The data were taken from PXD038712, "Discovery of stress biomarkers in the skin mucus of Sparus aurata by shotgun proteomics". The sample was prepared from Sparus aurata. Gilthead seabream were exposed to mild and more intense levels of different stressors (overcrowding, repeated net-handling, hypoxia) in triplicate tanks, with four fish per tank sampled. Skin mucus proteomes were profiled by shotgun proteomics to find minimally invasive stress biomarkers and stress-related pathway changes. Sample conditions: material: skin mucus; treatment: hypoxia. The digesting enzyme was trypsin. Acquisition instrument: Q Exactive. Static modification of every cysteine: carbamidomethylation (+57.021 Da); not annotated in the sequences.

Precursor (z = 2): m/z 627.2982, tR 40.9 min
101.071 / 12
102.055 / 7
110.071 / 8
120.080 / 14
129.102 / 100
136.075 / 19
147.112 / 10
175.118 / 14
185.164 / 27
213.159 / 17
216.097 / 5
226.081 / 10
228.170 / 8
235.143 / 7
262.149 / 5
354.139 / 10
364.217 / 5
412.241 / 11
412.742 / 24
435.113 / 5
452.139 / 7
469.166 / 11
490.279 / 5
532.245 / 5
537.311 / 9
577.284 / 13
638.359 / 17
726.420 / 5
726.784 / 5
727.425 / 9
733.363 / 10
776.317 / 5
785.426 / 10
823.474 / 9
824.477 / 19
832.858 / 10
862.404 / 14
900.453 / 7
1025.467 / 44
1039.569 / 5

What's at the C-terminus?
Lysine [K].

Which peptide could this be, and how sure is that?
[-17.0265]-QNQDFTAYRK, very high

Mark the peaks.
y1 147.112; y4 537.311; y5 638.359; y6 785.426; y7 900.453; b2 226.081; b3 354.139; b4 469.166; y1-H2O 129.102; b4-NH3 452.139; Q immonium 101.071; F immonium 120.080; Y immonium 136.075

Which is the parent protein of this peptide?
Nipsnap homolog 2 (NIPSNAP2, A0A671WWA7), residues 149 to 158.

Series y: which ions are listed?
y1, y4, y5, y6 and y7.